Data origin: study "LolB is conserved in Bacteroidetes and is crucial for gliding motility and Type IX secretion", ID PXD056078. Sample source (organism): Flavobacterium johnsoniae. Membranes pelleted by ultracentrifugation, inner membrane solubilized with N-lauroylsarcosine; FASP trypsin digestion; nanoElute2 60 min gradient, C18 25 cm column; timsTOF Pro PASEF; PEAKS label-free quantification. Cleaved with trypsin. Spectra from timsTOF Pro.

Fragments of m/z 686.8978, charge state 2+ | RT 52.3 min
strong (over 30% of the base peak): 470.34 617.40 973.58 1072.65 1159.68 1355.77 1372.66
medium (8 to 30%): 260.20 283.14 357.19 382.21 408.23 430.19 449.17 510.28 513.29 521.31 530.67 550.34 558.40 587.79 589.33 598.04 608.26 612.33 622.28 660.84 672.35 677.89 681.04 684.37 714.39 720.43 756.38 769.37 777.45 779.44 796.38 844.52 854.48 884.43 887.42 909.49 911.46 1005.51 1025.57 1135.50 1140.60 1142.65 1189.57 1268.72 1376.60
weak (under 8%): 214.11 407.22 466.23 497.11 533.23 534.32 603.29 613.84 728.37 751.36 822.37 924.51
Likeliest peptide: NVSVENIFPLIK - 99%
Modifications: none
Chemical formula: C64H105N15O18
Calculated mass: 1371.7762 Da
Mass error: +3.5 ppm
Share of listed intensity explained: 41%
Bonds covered: 6 of 11
Stretches of unproven order: N1-V2, N6-I7, P9-K12
Labelled peaks: y_10 = 1159.68, y_8 = 973.58, y_4 = 470.34, y_5 = 617.40, y_9 = 1072.65, y_7 = 844.52, b_7 = 756.38, precursor-H2O(2+) = 677.89, b_4-H2O = 382.21, y_10-NH3 = 1142.65, b_3-H2O = 283.14